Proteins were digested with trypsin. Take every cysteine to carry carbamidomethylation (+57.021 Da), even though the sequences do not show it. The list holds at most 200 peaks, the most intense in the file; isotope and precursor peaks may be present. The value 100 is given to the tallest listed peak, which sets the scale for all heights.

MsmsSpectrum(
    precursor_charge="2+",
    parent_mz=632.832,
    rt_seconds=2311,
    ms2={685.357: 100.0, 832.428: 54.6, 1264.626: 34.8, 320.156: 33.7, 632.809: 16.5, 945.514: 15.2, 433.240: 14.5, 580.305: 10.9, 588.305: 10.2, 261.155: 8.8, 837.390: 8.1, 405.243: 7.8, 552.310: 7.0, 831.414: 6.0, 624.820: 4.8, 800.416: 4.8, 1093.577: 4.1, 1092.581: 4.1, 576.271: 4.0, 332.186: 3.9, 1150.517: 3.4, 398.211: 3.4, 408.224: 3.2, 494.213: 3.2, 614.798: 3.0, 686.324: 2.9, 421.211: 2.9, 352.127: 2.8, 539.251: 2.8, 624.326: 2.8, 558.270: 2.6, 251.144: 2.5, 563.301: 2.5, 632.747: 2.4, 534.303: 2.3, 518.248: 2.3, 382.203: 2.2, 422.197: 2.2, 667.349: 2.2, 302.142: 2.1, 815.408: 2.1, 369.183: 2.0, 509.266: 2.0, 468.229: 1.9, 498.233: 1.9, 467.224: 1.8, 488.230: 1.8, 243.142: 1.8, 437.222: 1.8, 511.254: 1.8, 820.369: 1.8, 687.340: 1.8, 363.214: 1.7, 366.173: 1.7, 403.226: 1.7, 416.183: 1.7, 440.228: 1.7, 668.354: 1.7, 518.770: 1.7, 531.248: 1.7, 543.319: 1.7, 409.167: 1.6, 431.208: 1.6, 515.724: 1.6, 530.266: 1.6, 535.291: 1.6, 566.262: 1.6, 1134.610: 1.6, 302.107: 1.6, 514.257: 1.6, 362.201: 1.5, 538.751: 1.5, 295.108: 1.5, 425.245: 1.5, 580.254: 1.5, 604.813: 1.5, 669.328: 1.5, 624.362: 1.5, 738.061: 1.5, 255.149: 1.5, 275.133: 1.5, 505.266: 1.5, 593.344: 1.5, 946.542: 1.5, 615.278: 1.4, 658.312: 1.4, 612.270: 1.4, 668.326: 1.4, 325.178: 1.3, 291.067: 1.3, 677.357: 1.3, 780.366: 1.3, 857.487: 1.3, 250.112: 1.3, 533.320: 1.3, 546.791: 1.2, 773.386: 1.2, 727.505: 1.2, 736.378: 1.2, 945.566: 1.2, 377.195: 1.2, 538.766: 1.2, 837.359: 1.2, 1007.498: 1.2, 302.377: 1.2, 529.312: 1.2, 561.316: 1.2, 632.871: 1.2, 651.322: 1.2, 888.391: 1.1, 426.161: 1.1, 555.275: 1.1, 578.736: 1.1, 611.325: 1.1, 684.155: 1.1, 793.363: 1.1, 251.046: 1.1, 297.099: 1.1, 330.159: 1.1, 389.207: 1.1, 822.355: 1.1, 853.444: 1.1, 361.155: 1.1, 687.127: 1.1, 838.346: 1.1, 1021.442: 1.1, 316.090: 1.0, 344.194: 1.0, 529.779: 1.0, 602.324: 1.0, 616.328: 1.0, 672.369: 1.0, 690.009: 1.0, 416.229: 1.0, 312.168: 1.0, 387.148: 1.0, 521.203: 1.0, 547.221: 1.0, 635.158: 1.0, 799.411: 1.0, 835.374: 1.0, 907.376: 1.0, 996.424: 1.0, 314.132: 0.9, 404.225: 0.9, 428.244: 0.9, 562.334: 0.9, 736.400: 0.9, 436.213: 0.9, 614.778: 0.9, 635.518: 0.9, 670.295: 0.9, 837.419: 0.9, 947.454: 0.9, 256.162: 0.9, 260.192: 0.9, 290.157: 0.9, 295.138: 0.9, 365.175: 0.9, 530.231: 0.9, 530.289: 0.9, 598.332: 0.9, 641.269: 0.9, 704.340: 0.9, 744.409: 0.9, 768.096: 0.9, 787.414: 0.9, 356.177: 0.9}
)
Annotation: {"261.155": "int. FI", "302.142": "b3-H2O+", "320.156": "b3+", "403.226": "y4+", "404.225": "y4+ isotope", "405.243": "a4+", "408.224": "int. FIF", "433.240": "b4+", "514.257": "y5-NH3+", "539.251": "int. PGQGAQ", "546.791": "y10++", "552.310": "a5+", "580.305": "b5+", "588.305": "y6+", "624.326": "prec-NH3++", "668.326": "y7-NH3+", "677.357": "b6+", "685.357": "y7+", "815.408": "y8-NH3+", "832.428": "y8+", "945.514": "y9+", "1092.581": "y10+", "1093.577": "y10+ isotope"}
Peptide matches:
#1 TAFIFPGQGAQK (confident, 99%)
Explained intensity: 51%
Backbone bonds with an ion: 6 of 11
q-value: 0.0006
Precursor neutral mass: 1263.649 Da